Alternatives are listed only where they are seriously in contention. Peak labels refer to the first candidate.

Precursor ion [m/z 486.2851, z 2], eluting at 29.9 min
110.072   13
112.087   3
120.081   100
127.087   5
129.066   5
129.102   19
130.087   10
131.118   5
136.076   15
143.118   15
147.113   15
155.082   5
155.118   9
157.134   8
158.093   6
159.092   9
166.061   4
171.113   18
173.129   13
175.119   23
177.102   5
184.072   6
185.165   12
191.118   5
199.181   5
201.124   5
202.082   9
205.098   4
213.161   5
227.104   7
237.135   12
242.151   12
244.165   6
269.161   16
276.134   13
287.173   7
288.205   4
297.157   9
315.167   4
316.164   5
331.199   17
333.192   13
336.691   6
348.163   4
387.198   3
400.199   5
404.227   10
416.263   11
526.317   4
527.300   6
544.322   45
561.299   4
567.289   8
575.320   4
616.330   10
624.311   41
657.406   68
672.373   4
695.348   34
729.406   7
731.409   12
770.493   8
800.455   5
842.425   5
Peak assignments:
| m/z | ion |
|---|---|
| 657.406 | y5 |
| 544.322 | y4 |
| 175.119 | y1 |
| 416.263 | y3 |
| 202.082 | b3 |
| 297.157 | b4-H2O |
| 770.493 | y6 |
| 287.173 | a4 |
| 184.072 | b3-H2O |
| 527.300 | y4-NH3 |
| 158.093 | y1-NH3 |
| 315.167 | b4 |
| 288.205 | y2 |
| 112.087 | Imm-R-NH3 |
Ranking:
* GGSIIQQLR (prob. 99%)
Modified residues: none
Calculated mass: 970.5560 Da
Precursor mass error: -0.3 ppm
Intensity explained: 27%
Bonds covered: 6 of 8
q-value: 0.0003
Measured neutral mass: 970.556 Da
Order not fixed by the main ion series: G1-S3

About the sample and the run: The sample analysed here came from Triticum aestivum. GFP-tagged wheat proteins TaRACK1B, TaSGT1 and TaHSP90 were transiently expressed in wheat protoplasts and immunoprecipitated to identify their co-purifying interacting proteins by LC-MS/MS. Each run holds the pull-down of one bait protein. Recorded for this sample: material: protoplasts; genotype: transient expression of TaSGT1-GFP; treatment: bait TaSGT1-GFP; time: 16 h after transfection; extract: immunoprecipitation eluate. The proteins had been digested by trypsin. Note that fragmentation was by HCD.